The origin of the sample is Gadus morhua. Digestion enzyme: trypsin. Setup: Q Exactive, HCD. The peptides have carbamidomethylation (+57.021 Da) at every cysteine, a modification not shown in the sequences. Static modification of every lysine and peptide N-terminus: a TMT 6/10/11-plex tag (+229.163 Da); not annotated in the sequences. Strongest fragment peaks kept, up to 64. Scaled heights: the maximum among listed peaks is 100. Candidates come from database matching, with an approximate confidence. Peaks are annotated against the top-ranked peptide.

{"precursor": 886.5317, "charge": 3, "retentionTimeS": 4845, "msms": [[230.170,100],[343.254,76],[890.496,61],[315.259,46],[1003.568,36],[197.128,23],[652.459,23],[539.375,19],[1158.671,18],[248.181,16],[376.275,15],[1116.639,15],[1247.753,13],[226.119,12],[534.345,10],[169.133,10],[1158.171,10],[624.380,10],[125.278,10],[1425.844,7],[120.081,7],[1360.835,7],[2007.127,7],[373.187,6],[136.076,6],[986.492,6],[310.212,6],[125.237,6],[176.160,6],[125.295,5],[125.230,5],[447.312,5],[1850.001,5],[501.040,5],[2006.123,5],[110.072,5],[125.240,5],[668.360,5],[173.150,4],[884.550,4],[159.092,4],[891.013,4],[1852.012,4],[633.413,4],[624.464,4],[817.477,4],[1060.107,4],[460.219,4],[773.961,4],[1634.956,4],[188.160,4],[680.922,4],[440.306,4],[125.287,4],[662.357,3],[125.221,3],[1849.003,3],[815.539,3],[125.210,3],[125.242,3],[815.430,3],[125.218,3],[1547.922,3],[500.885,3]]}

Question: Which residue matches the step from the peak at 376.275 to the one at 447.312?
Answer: Gap: 71.037 | Match: alanine (A) | Residue mass: 71.037

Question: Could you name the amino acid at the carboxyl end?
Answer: K, lysine.

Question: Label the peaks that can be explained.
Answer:
376.275  y1 +K
447.312  y2 +A
534.345  y3 +S
633.413  y4 +V
890.496  y6 +PC
1247.753  y7 +K
624.380  y7++
1360.835  y8 +I
680.922  y8++
773.961  y9++ +W
817.477  y10++ +S
891.013  y11++ +F
2006.123  y13 +PQ
1003.568  y13++
1060.107  y14++ +I
1158.171  y16++ +PV
343.254  b1 +I
440.306  b2 +P
539.375  b3 +V
652.459  b4 +I
884.550  b11++
315.259  a1
624.464  a4
169.133  int(PV-CO)
197.128  int(PV)
226.119  int(PQ)
310.212  int(PVI)
373.187  int(PQF)
460.219  int(PQFS)
120.081  F immonium
159.092  W immonium
230.170  tag ion
1158.671  y16++ isotope
2007.127  y13 isotope

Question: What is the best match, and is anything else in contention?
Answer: {"IPVIPQFSWIKPCVSAK": "99%"}